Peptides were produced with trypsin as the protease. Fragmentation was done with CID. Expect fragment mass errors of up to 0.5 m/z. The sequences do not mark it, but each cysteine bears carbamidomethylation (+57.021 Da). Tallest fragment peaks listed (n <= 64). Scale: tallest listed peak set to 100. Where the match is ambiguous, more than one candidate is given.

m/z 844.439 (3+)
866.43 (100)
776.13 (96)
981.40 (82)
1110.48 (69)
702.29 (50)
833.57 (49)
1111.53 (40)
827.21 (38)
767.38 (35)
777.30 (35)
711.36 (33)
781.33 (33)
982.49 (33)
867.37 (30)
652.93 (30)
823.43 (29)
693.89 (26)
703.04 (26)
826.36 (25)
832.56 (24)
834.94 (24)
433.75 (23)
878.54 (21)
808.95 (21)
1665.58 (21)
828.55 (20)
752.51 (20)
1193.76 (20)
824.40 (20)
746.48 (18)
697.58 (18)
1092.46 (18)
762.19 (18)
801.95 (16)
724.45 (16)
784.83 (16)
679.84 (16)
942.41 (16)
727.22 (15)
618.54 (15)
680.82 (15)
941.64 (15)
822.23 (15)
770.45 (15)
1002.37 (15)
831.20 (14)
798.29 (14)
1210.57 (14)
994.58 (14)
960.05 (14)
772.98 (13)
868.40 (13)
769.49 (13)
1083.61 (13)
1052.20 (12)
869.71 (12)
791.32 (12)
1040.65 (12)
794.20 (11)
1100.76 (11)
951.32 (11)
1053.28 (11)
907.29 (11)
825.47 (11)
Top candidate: KDALANYPNFTSVEDPPEIVLAK
Probability correct: 99%
Modified residues: none; Intensity explained: 47%; Bonds covered: 8 of 22; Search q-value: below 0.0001; Neutral mass: 2530.295 Da; Stretches of unproven order: K1-N6, P8-N9, F10-T11, S12-V13, P17-K23
What each peak is: 866.43 is y8; 776.13 is b14(2+) or b7; 981.40 is y9; 1110.48 is y10; 702.29 is b13-H2O(2+); 833.57 is b15(2+); 1111.53 is y10 13C; 711.36 is b13(2+); 982.49 is y9 13C; 867.37 is y8 13C; 652.93 is b12-H2O(2+); 433.75 is y8(2+); 878.54 is y16(2+); 1665.58 is b15; 618.54 is b11(2+); 960.05 is y17(2+); 772.98 is y14(2+); 769.49 is y7